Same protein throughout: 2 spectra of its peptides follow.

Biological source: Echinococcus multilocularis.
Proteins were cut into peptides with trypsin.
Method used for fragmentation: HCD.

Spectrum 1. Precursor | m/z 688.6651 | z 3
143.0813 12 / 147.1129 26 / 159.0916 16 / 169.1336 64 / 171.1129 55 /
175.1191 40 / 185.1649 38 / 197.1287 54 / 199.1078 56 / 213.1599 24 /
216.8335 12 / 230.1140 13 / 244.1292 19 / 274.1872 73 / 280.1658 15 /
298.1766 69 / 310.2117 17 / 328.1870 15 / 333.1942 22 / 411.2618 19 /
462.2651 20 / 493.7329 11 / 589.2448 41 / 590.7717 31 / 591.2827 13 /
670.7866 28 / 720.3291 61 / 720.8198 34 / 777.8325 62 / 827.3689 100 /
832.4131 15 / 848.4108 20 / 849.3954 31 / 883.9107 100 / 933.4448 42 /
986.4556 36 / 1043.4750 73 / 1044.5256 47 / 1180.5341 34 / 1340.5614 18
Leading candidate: TPVIVDVC[+57.0215]HGHEEESSIR
P(correct): 0.99
Fragment assignments: y14^2+ 827.3689; y15^2+ 883.9107; y9 1043.4750; b3 298.1766; int PV-28 169.1336; y13^2+ 777.8325; b2 199.1078; a2 171.1129; int PV 197.1287; y16^2+ 933.4448; y1 175.1191; int VI-28 185.1649; y8 986.4556; y10 1180.5341; y7 849.3954; y10^2+ 590.7717; y11^2+ 670.7866; int VI 213.1599; y4 462.2651; b4 411.2618; y11 1340.5614; int PVI 310.2117; int IVD 328.1870; b3-18 280.1658; y8^2+ 493.7329

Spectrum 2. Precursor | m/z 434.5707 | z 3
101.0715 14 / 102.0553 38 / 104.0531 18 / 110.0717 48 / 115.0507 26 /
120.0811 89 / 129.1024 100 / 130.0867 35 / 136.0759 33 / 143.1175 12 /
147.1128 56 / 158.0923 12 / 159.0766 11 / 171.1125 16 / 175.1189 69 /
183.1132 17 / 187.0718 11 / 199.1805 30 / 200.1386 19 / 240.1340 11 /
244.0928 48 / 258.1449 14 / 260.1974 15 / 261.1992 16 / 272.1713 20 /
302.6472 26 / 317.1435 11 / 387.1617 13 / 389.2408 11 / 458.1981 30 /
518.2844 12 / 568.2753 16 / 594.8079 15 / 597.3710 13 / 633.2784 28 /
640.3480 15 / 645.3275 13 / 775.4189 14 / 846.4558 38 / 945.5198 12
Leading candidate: LGGEVAEKELEK
P(correct): 0.99
Fragment assignments: y1-18 129.1024; y1 147.1128; int GGE 244.0928; y7 846.4558; Imm-E 102.0553; y1-17 130.0867; a3 200.1386; b2 171.1125; y11^2+ 594.8079; y2-18 258.1449; y6 775.4189; y4 518.2844; y8 945.5198; a2 143.1175; y3 389.2408

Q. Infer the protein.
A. Expressed protein (EmuJ_000990300, A0A068YFT6).

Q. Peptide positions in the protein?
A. TPVIVDVCHGHEEESSIR (80-97), LGGEVAEKELEK (273-284).

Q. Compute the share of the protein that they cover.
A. 30 of 395 residues, which is 8%.